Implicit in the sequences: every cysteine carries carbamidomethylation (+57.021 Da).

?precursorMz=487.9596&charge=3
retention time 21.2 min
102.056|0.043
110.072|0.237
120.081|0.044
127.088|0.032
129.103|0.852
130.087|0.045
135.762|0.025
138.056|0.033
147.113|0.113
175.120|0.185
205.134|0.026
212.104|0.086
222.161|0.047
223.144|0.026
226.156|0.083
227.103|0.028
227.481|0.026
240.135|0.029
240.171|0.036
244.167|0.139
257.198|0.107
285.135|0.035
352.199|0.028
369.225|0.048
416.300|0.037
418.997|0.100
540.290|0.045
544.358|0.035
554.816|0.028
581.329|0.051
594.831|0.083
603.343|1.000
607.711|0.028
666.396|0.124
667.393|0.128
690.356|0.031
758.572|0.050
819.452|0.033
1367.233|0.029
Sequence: KKPNATRPVTPPR, probability 0.99
Formula: C64H112N22O17; Backbone bonds with an ion: 6 of 12; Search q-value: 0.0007; Protein match: Serine/threonine-protein phosphatase PP1-gamma catalytic subunit (PPP1CC, P36873); Order not shown by the fragments: N4-R7, P8-T10
Interpreted peaks:
129.103  b2++
175.120  y1
212.104  int. PN
226.156  int. KP
240.171  b2-NH3
257.198  b2
352.199  y3-NH3
369.225  y3
540.290  int. PNATR
554.816  y10++
594.831  y11-NH3++
603.343  y11++
666.396  y6
667.393  y12++

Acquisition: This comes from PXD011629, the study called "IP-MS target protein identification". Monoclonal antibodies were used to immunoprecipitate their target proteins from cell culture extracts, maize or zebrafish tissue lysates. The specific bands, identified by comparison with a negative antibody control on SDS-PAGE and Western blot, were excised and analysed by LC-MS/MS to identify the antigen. Sample details: material: SDS-PAGE gel band of immunoprecipitate; treatment: immunoprecipitation with monoclonal antibody; extract: antibody pull-down, in-gel digest. Digest: trypsin. Peptides were fragmented with HCD.